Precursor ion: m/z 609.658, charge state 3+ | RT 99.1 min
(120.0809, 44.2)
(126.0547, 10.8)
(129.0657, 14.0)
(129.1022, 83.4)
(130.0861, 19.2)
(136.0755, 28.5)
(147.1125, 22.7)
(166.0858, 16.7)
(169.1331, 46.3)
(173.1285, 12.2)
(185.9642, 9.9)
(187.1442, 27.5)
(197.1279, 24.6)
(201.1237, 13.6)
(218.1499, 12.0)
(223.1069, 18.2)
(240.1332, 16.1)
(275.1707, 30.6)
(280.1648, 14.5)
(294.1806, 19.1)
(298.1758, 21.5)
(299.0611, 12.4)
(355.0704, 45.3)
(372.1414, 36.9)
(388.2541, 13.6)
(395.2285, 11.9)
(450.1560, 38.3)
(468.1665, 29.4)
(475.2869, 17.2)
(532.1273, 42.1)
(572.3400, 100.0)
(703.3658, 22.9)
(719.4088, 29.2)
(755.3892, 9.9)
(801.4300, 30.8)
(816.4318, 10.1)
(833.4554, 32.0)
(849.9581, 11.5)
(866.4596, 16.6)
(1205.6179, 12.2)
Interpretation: GAPPVTVDEKNFPSLGAK - 0.99
Modifications: none
Chemical formula: C82H131N21O26
Monoisotopic mass: 1825.9574 Da
Share of listed intensity explained: 64%
Bond coverage: 12 of 17
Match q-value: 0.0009
Precursor neutral mass: 1825.952 Da
Order not fixed by the main ion series: G1-A2, P4-V5, T6-V7, D8-K10
Peak labels:
- y6, 572.3400
- y1-H2O, 129.1022
- internal PV-CO, 169.1331
- Imm-F, 120.0809
- y8, 833.4554
- y15^2, 801.4300
- y3, 275.1707
- y7, 719.4088
- internal PV, 197.1279
- y13^2, 703.3658
- y1, 147.1125
- internal PVT, 298.1758
- y1-NH3, 130.0861
- internal PPV, 294.1806
- y5, 475.2869
- internal PVT-H2O, 280.1648
- b2, 129.0657
- y2-NH3, 201.1237
- y4, 388.2541
- y11, 1205.6179
- y2, 218.1499
- internal PPVT, 395.2285
- y16^2, 849.9581
- y8-NH3, 816.4318

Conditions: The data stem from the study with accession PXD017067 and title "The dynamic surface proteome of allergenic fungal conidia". Sample details: strain: CEA10; material: resting conidia. Peptides were produced with trypsin as the protease. Spectrometer: Q Exactive.